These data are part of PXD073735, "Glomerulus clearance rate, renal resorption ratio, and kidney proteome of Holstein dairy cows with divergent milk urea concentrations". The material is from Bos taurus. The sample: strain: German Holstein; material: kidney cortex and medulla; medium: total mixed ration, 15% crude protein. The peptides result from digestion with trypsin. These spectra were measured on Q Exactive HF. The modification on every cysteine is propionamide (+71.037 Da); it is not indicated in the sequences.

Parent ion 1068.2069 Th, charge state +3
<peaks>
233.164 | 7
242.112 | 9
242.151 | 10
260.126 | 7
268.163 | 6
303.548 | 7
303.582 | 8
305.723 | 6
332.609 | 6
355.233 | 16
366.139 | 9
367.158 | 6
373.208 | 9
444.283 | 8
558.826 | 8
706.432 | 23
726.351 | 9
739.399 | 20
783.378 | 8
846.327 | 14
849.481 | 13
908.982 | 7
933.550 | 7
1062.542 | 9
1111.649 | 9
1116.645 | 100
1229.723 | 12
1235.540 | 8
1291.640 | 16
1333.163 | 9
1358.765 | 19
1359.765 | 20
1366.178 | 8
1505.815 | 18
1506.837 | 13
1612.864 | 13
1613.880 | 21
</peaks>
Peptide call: QLLPESAPAGSQEM(+15.99)ELFELPAVYEIGIVR
P(correct): 0.90
Elemental formula: C144H228N34O46S
Bonds covered: 8 of 28
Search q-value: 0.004
Organism: Bos taurus
Precursor neutral mass: 3201.599 Da
Order taken from the database: Q1-L2, P4-A7, P8-L16, P20-V22, Y23-R29
Matched peaks:
* 242.151 = b2
* 268.163 = internal-PAV
* 355.233 = b3
* 558.826 = y10 2+
* 739.399 = b7
* 849.481 = y7
* 1062.542 = precursor-NH3 3+
* 1116.645 = y10
* 1229.723 = y11
* 1358.765 = y12
* 1359.765 = y12 iso1
* 1505.815 = y13